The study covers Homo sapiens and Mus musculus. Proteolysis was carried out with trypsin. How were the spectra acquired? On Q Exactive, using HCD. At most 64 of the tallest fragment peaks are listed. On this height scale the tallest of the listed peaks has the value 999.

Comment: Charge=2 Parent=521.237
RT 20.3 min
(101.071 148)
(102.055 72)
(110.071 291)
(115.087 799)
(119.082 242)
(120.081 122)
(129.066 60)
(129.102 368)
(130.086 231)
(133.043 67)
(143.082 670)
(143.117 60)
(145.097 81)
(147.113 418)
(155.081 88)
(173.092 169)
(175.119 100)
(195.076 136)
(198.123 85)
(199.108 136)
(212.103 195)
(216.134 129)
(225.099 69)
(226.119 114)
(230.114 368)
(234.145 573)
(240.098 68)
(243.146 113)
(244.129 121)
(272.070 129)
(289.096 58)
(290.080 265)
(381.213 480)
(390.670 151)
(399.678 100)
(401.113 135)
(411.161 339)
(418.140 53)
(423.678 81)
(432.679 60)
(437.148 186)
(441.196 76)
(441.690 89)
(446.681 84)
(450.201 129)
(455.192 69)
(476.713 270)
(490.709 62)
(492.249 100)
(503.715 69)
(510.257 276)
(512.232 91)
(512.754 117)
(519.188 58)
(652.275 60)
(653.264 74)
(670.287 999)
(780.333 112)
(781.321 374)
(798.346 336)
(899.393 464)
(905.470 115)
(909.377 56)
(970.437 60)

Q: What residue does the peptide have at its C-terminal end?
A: Lysine, symbol K.

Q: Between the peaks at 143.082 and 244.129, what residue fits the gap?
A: Observed difference: 101.047. Matching residue: threonine (T). Residue mass: 101.048.

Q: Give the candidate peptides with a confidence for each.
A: AATQC[Carbamidomethyl]EFSK
Estimated probability: 99%
Competing matches: n/a

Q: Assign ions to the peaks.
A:
y1 147.113
y2 234.145
y3 381.213
y4 510.257
y5 670.287
y6 798.346
y6++ 399.678
y7 899.393
y7++ 450.201
y8 970.437
b2 143.082
b3 244.129
y1-H2O 129.102
y1-NH3 130.086
y4-H2O 492.249
y5-H2O 652.275
y5-NH3 653.264
y6-H2O 780.333
y6-NH3 781.321
y6-H2O++ 390.670
y7-H2O++ 441.196
y7-NH3++ 441.690
y8-H2O++ 476.713
b3-H2O 226.119
a2 115.087
a3 216.134
prec-H2O++ 512.232
int AT-CO 145.097
int AT-H2O 155.081
int AT 173.092
int TQ-H2O 212.103
int TQ 230.114
int C[Carbamidomethyl]E-H2O 272.070
int QC[Carbamidomethyl] 289.096
int C[Carbamidomethyl]E 290.080
int QC[Carbamidomethyl]E 418.140
int C[Carbamidomethyl]EF 437.148
int TQC[Carbamidomethyl]E 519.188
imm(Q) 101.071
imm(E) 102.055
imm(F) 120.081
imm(C(cam)) 133.043

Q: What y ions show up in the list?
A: y1, y2, y3, y4, y5, y6, y7 and y8.

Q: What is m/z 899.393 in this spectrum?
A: The signal at m/z 899.393 is annotated y7: the last 7 residues (TQCEFSK), charge 1+.